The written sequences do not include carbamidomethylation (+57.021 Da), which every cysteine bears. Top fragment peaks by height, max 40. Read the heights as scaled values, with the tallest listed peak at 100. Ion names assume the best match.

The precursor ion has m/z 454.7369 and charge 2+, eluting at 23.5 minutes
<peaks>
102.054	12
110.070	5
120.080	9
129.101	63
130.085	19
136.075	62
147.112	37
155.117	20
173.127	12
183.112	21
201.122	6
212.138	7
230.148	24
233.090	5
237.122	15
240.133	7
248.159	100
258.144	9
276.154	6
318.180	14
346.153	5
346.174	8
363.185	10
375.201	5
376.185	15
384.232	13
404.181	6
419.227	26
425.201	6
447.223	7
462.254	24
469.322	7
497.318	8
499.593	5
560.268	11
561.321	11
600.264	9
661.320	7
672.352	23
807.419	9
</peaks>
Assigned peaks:
y1 +K 147.112
y2 +T 248.159
y3 +D 363.185
y4 +V 462.254
y5 +V 561.321
y7 +YT[-18.0106] 807.419
b4 447.223
b6 +VD 661.320
y1-H2O 129.101
y1-NH3 130.085
y2-H2O 230.148
a2 237.122
a4 419.227
internal T[-18.0106]V-CO 155.117
internal T[-18.0106]V 183.112
internal YT[-18.0106]V 346.174
imm. Y 136.075
Suggested sequence: TYT[-18.0106]VVDTK [moderate] or T[-18.0106]YTVVDTK [very low]
Localization is not certain.
Precursor neutral mass: 907.459 Da

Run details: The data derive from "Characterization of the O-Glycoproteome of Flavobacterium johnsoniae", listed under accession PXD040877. Material from Flavobacterium johnsoniae UW101 was analysed. Sample conditions: strain: UW101; material: soluble fraction; extract: SDS-PAGE gel bands, trypsin digest. Enzyme: trypsin. Recorded on Orbitrap Fusion Lumos.